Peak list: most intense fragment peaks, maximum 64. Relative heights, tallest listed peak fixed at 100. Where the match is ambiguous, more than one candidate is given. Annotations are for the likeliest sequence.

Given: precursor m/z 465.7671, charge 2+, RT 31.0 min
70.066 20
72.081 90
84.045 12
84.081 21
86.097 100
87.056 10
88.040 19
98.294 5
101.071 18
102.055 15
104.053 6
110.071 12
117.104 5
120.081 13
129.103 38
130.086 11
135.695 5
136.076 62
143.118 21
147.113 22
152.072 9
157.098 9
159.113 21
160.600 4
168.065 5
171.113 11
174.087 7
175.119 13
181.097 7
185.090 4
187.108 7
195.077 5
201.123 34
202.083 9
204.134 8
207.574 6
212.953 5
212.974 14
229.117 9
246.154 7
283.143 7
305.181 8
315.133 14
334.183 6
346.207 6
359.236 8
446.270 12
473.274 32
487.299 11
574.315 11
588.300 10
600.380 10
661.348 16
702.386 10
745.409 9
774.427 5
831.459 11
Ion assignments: 86.097 immonium L/I, 72.081 immonium V, 129.103 a2, 147.113 y1, 84.081 immonium K-17, 101.071 immonium Q, 661.348 y6, 102.055 immonium E, 84.045 immonium E-18, 831.459 y8, 574.315 y5, 130.086 y1-17, 157.098 b2, 346.207 y3, 774.427 y7
Potential peptides: {"VGLSEVAQK": 0.99}
Theoretical neutral mass: 929.5182 Da; Precursor mass error: +1.6 ppm; Explained intensity: 43%; Bonds covered: 6 of 8; Measured neutral mass: 929.520 Da

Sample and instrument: In terms of species, the sample is from Bos taurus. Conditions of this sample: strain: German Holstein; material: kidney cortex and medulla; medium: total mixed ration, 15% crude protein. Enzymatic digestion was performed using trypsin. Mass spectrometer: Q Exactive HF.